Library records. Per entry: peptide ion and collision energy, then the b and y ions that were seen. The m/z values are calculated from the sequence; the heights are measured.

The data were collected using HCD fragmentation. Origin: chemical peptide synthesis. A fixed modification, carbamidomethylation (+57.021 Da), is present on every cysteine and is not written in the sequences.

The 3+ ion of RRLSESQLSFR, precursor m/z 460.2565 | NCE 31
157.108 9 b2^2
175.119 100 y1
321.688 42 b5^2
322.187 19 y2
365.204 14 b6^2
409.219 75 y3
429.233 39 b7^2
485.775 23 b8^2
522.303 65 y4
529.291 61 b9^2
602.825 19 b10^2
611.831 35 y10^2
650.362 26 y5
737.394 32 y6

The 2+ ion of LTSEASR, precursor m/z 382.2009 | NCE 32
175.119 21 y1
215.139 12 b2
262.151 20 y2
275.135 2 y5^2
333.188 28 y3
462.231 13 y4
549.263 100 y5
650.310 52 y6

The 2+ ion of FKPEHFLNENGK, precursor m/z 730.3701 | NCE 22
147.113 1 y1
204.134 2 y2
276.171 37 b2
318.177 3 y3
447.220 2 y4
479.741 3 y8^2
502.266 2 b4
561.263 4 y5
592.788 100 y10^2
639.325 5 b5
656.836 6 y11^2
657.317 5 b11^2
674.347 4 y6
786.393 2 b6
821.415 5 y7
899.477 3 b7
958.474 5 y8
1013.520 2 b8
1142.563 3 b9
1184.569 57 y10

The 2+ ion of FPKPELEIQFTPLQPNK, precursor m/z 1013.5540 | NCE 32
147.113 4 y1
245.128 21 b2
261.156 13 y2
358.208 100 y3
373.223 32 b3
486.267 4 y4
541.798 2 b9^2
599.319 4 b5
615.332 1 b10^2
696.404 40 y6
712.403 7 b6
714.398 1 y12^2
797.452 13 y7
827.446 2 y14^2
841.445 10 b7
883.480 2 b15^2
891.493 8 y15^2
940.020 2 y16^2
940.501 8 b16^2
944.520 8 y8
954.529 11 b8
1072.579 8 y9
1082.588 7 b9
1185.663 9 y10
1229.656 7 b10
1314.705 7 y11
1330.704 15 b11
1427.789 5 y12
1540.841 4 b13
1653.885 26 y14
1668.900 11 b14
1781.980 2 y15

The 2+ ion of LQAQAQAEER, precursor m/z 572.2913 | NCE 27
175.119 3 y1
242.150 60 b2
304.162 5 y2
313.187 15 b3
433.204 5 y3
441.246 4 b4
451.720 4 y8^2
504.241 12 y4
512.283 4 b5
515.749 9 y9^2
632.300 14 y5
640.341 1 b6
703.337 28 y6
831.396 24 y7
902.433 100 y8
1030.491 2 y9

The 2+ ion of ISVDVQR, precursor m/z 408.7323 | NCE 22
175.119 2 y1
201.123 34 b2
303.178 4 y2
308.674 7 y5^2
352.190 2 y6^2
402.246 11 y3
415.219 2 b4
517.273 38 y4
616.341 80 y5
703.373 100 y6

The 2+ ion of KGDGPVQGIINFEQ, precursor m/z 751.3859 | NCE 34
147.076 100 y1
186.124 1 b2
276.119 19 y2
301.151 6 b3
341.680 2 b7^2
358.172 5 b4
370.190 8 b8^2
423.187 10 y3
426.732 7 b9^2
455.225 1 b5
483.274 2 b10^2
537.230 5 y4
540.296 4 b11^2
554.293 20 b6
613.830 17 b12^2
650.314 3 y5
682.352 19 b7
739.373 24 b8
852.457 52 b9
965.541 31 b10
1079.584 30 b11
1226.653 9 b12
1355.695 8 b13

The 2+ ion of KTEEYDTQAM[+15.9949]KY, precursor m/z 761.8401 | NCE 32
182.081 6 y1
230.150 24 b2
310.176 100 y2
359.193 15 b3
434.190 6 b7^2
457.212 39 y3
488.235 21 b4
498.219 9 b8^2
528.249 30 y4
533.738 12 b9^2
651.298 21 b5
656.307 9 y5
671.303 3 b11^2
757.355 30 y6
766.325 45 b6
867.373 18 b7
872.382 18 y7
995.432 30 b8
1035.445 18 y8
1066.469 45 b9
1164.488 12 y9
1213.504 27 b10
1293.530 21 y10
1394.578 24 y11

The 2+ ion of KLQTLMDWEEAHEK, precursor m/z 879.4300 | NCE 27
242.186 18 b2
276.155 27 y2
370.245 26 b3
413.214 45 y3
471.293 11 b4
484.251 38 y4
584.377 36 b5
613.294 26 y5
715.417 17 b6
741.856 42 b12^2
742.337 26 y6
758.840 35 y12^2
806.377 81 b13^2
815.383 56 y13^2
830.444 46 b7
928.416 71 y7
1043.443 54 y8
1145.566 9 b9
1174.483 100 y9
1274.609 20 b10
1287.567 47 y10
1345.646 32 b11
1388.615 73 y11
1482.705 18 b12
1516.674 29 y12
1629.758 18 y13

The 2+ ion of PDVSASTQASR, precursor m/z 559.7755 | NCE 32
175.119 8 y1
213.087 93 b2
262.151 4 y2
312.155 29 b3
333.188 4 y3
399.187 9 b4
461.247 5 y4
470.225 4 b5
562.294 11 y5
649.326 44 y6
720.363 39 y7
807.396 100 y8
906.464 52 y9
1021.491 45 y10

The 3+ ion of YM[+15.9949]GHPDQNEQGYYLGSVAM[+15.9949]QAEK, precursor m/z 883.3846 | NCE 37
147.113 21 y1
276.155 7 y2
311.106 8 b2
347.193 21 y3
475.251 31 y4
480.187 7 b8^2
505.186 35 b4
544.709 25 b9^2
608.738 6 b10^2
622.286 27 y5
637.249 37 b11^2
693.324 58 y6
717.266 12 b6
718.780 6 b12^2
792.392 21 y7
845.325 20 b7
879.424 20 y8
936.445 100 y9
959.368 13 b8
1049.530 36 y10
1088.410 29 b9
1212.593 7 y11
1216.469 5 b10
1273.490 25 b11
1436.554 5 b12

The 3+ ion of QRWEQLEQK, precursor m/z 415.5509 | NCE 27
147.113 62 y1
259.153 12 y4^2
275.171 56 y2
285.167 26 b2
300.648 17 b4^2
364.677 14 b5^2
404.214 75 y3
471.246 17 b3
517.298 100 y4
549.770 3 b8^2
558.793 22 y8^2
600.289 89 b4
645.357 21 y5
728.347 42 b5
774.399 9 y6
841.432 6 b6